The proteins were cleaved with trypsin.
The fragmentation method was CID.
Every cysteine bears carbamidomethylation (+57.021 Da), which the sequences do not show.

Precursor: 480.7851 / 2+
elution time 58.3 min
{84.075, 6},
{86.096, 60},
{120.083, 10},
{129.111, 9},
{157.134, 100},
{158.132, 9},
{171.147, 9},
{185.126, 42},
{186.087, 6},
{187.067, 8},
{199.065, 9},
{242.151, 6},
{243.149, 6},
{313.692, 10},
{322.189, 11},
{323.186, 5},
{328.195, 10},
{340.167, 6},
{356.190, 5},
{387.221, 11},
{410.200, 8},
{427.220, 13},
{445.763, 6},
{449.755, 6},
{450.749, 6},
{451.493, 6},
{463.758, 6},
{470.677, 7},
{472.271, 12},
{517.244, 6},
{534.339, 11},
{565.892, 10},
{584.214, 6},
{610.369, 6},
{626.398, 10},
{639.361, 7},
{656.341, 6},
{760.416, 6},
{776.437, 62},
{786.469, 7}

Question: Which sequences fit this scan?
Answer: AIGNALVFR (probable)

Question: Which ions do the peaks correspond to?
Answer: 157.134 a2; 776.437 y7; 86.096 immonium L/I; 185.126 b2; 472.271 precursor-NH3^2+; 322.189 y2; 534.339 y4; 120.083 immonium F; 328.195 a4; 410.200 b5-NH3; 186.087 int. NA; 242.151 b3; 356.190 b4

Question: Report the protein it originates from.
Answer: histidine kinase (E6P09_06040, A0A4P8PAG3), residues 339 to 347 (shared; other genes: 1).

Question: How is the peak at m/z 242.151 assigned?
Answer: m/z 242.151 is assigned as b3, that is, the first 3 residues (AIG), charge 1+.

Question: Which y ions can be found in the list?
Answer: y2, y4 and y7.

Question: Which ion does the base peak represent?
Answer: m/z 157.134 is due to a2, that is, the first 2 residues (AI), charge 1+, minus CO.